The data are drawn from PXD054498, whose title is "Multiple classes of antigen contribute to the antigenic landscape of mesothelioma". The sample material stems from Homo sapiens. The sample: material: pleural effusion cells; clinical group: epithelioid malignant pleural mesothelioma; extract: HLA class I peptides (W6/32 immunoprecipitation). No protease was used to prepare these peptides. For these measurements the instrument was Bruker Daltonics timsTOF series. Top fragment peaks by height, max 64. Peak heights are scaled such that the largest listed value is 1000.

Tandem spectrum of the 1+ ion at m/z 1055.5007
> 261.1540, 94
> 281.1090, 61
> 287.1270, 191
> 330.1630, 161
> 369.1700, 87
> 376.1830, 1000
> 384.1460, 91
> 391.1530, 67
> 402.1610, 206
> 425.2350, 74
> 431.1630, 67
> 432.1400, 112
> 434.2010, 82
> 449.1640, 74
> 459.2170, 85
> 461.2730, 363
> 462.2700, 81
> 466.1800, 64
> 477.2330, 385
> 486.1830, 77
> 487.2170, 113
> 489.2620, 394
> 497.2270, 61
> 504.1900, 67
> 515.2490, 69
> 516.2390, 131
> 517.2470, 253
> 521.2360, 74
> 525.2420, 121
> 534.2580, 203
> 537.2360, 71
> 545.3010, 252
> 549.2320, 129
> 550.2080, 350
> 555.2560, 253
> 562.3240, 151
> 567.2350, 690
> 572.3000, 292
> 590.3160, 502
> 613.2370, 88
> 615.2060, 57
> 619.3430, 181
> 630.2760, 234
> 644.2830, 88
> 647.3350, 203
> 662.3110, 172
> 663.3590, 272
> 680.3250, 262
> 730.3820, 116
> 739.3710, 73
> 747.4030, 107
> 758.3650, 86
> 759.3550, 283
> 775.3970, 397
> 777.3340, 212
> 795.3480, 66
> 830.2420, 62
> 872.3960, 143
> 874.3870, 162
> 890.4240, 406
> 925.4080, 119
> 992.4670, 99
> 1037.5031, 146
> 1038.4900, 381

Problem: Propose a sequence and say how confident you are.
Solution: LFDITGQDF, 99%

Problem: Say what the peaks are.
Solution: 261.1540 is b2, 281.1090 is y2, 330.1630 is internal DIT, 376.1830 is b3, 391.1530 is y3-H2O, 402.1610 is internal TGQD, 449.1640 is y4-NH3, 461.2730 is a4, 462.2700 is a4 13C, 466.1800 is y4, 477.2330 is internal FDIT, 489.2620 is b4, 549.2320 is y5-H2O, 550.2080 is y5-NH3, 562.3240 is a5, 567.2350 is y5, 572.3000 is b5-H2O, 590.3160 is b5, 619.3430 is a6, 647.3350 is b6, 662.3110 is y6-H2O, 680.3250 is y6, 747.4030 is a7, 758.3650 is b7-NH3, 775.3970 is b7, 777.3340 is y7-H2O, 795.3480 is y7, 872.3960 is b8-H2O, 890.4240 is b8, 925.4080 is y8-NH3, 1037.5031 is precursor-H2O, 1038.4900 is precursor-NH3